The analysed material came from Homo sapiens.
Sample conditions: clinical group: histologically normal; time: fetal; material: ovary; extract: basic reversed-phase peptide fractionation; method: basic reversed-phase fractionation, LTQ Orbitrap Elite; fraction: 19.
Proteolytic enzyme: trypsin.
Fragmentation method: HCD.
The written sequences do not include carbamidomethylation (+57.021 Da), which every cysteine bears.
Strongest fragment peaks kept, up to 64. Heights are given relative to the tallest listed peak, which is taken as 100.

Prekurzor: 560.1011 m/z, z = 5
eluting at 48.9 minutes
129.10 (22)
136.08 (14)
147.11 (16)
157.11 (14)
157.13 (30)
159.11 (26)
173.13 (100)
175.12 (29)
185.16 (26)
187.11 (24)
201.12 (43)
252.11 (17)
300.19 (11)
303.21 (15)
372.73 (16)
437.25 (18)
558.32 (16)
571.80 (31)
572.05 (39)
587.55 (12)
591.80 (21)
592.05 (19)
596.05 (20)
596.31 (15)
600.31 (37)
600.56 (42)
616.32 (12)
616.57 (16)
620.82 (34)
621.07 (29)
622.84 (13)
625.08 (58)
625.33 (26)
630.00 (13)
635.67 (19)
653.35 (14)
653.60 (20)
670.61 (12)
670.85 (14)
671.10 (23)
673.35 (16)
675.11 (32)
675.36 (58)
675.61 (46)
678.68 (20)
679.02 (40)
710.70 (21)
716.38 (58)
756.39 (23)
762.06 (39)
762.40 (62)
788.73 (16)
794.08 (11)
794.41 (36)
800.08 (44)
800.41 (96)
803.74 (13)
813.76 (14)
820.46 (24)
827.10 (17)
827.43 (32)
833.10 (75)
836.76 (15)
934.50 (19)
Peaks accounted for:
175.12: y1+
303.21: y2+
372.73: y5++
437.25: y6++
558.32: y8++
622.84: y9++
635.67: y14+++
678.68: y15+++
716.38: y16+++
762.06: y17+++
800.08: y18+++
833.10: y19+++
187.11: b2+
300.19: b3+
157.11: y1-H2O+
159.11: a2+
679.02: y15+++ M+1
762.40: y17+++ M+1
800.41: y18+++ M+1
Potential peptides: {"VSIVNHLEFLRDEELEERREKR": "99%"}
Modifications: none
Monoisotopic mass: 2795.4678 Da
Explained intensity: 35%
Species: Homo sapiens
Precursor neutral mass: 2795.469 Da
Stretches of unproven order: V1-S2, F9-E13, L15-E16, R18-E20